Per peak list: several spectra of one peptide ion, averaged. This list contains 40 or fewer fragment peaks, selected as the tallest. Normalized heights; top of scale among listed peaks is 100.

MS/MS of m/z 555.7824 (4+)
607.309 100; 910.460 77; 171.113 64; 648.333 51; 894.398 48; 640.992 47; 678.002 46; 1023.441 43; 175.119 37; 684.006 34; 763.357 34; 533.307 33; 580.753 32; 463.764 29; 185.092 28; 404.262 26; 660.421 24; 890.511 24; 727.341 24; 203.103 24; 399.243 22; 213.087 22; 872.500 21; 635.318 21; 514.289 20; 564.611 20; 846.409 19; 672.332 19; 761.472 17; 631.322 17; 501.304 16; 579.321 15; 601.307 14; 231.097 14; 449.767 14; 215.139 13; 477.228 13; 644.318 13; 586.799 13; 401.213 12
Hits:
1) GLETPLRPPVHEMDN(deam)ETRK (secure, 99%)
Mods: deamidation on N15 | Bonds covered: 11 of 18 | Source protein: GTP cyclohydrolase 1 (folE, P0A6T5) | Order not shown by the fragments: G1-L2, P5-R7, P8-V10, T17-K19
Fragment annotation:
- 171.113: b2
- 203.103: internal ET-CO
- 213.087: internal ET-H2O
- 231.097: internal ET
- 404.262: y3
- 533.307: y4
- 580.753: y9^2
- 607.309: y15^3
- 640.992: y16^3
- 648.333: y5
- 660.421: internal PLRPPV
- 684.006: y17^3
- 727.341: y12^2
- 763.357: y6
- 894.398: y7
- 910.460: y15^2
- 1023.441: y8

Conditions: The material is from Escherichia coli. Fragmentation type: HCD.